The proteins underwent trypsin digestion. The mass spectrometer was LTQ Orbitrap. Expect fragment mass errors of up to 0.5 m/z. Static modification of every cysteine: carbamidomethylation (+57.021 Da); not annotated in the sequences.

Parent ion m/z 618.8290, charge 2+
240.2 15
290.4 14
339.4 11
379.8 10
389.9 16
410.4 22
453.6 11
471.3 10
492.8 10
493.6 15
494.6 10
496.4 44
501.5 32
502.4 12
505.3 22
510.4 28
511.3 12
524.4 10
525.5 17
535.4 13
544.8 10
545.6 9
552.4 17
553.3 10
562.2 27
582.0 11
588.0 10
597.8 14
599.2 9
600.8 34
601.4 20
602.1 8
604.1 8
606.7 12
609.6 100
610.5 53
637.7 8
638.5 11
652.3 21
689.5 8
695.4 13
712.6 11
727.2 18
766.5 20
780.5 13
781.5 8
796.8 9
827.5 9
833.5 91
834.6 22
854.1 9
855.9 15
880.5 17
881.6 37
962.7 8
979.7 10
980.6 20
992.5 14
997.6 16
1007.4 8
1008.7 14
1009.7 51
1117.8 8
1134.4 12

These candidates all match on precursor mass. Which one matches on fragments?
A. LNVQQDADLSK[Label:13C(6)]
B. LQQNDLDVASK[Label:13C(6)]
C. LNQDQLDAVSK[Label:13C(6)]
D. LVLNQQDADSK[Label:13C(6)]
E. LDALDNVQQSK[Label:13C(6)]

Option C: LNQDQLDAVSK[Label:13C(6)]. b and y ions matched to peaks: 5 for A, 9 for B, 15 for C, 3 for D and 5 for E.

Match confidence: very strong, 99%
Ion assignments: 240.2 y2 | 339.4 y3 | 410.4 y4 | 471.3 b4 | 496.4 y9-H2O++ | 505.3 y9++ | 525.5 y5 | 609.6 p-H2O++ | 638.5 y6 | 712.6 b6 | 766.5 y7 | 827.5 b7 | 880.5 b8-H2O | 881.6 y8 | 980.6 b9-NH3 | 997.6 b9 | 1009.7 y9